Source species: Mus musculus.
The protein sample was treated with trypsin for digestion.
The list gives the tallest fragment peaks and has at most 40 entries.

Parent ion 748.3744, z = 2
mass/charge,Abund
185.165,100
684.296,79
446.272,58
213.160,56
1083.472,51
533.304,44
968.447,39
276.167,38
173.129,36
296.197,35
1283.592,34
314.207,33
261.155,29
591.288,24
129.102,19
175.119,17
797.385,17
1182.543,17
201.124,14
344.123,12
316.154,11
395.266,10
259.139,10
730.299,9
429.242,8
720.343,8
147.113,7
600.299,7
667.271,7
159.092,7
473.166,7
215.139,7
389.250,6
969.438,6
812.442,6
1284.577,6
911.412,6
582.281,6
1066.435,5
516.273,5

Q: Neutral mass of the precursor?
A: It is 1494.734 Da, since (m/z − 1.00728) × 2 gives that value.

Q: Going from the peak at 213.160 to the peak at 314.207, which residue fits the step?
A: Peak-to-peak difference 101.047; matches threonine (T), residue mass 101.048.

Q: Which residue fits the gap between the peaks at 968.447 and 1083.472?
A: That is a gap of 115.025, so it matches aspartate (D) (residue mass 115.027).

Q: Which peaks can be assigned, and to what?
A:
- y1 +K, 147.113
- y2 +N, 261.155
- y3 +K, 389.250
- y4 +G, 446.272
- y5 +S, 533.304
- y6 +C[+47.9847], 684.296
- y7 +I, 797.385
- y8 +N, 911.412
- y9 +G, 968.447
- y10 +D, 1083.472
- y11 +V, 1182.543
- y12 +T, 1283.592
- b2 +VI, 213.160
- b3 +T, 314.207
- b8, 812.442
- y1-H2O, 129.102
- y4-NH3, 429.242
- y5-NH3, 516.273
- y6-NH3, 667.271
- y10-NH3, 1066.435
- b3-H2O, 296.197
- b4-H2O, 395.266
- a2, 185.165
- int(TV-CO), 173.129
- int(TV), 201.124
- int(IT), 215.139

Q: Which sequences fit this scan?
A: VITVDGNIC[+47.9847]SGKNK
Certainty: probable, 90%
Other candidates: none close

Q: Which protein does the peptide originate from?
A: NADH dehydrogenase [ubiquinone] 1 alpha subcomplex subunit 10, mitochondrial (Ndufa10, Q99LC3), residues 59 to 72.

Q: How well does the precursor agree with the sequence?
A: That is an error of -0.4 ppm, since the calculated m/z is 748.3747.